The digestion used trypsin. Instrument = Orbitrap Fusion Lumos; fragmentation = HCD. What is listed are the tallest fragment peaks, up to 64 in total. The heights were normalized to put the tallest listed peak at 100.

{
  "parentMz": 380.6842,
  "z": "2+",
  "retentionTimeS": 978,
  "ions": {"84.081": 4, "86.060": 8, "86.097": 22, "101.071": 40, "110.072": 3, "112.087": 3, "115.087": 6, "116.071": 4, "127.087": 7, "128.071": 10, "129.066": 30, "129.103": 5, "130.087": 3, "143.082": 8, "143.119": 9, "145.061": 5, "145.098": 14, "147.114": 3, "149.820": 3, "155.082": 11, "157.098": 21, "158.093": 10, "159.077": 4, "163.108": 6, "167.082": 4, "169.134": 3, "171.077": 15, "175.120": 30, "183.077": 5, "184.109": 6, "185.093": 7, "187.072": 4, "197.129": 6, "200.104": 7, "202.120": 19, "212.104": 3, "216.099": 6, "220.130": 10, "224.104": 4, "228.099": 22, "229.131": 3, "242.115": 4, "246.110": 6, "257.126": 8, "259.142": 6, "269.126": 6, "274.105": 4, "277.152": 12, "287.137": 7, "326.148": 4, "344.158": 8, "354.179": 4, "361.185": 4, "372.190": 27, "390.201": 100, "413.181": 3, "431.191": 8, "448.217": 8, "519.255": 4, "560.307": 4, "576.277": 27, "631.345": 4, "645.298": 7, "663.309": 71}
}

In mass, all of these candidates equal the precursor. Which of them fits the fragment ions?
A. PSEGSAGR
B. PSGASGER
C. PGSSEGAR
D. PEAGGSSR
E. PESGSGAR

The peptide is PSGASGER (B). Matched ions (b and y): 4 for A, 8 for B, 5 for C, 2 for D and 2 for E.

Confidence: 99%
Ions assigned: 112.087 [immonium R-NH3] | 157.098 [a2] | 158.093 [y1-NH3] | 167.082 [b2-H2O] | 175.120 [y1] | 185.093 [b2] | 216.099 [y4-NH3^2+] | 224.104 [b3-H2O] | 242.115 [b3] | 274.105 [int. SGE] | 287.137 [y2-NH3] | 344.158 [y3-NH3] | 361.185 [y3] | 431.191 [y4-NH3] | 448.217 [y4] | 519.255 [y5] | 576.277 [y6] | 645.298 [y7-H2O] | 663.309 [y7]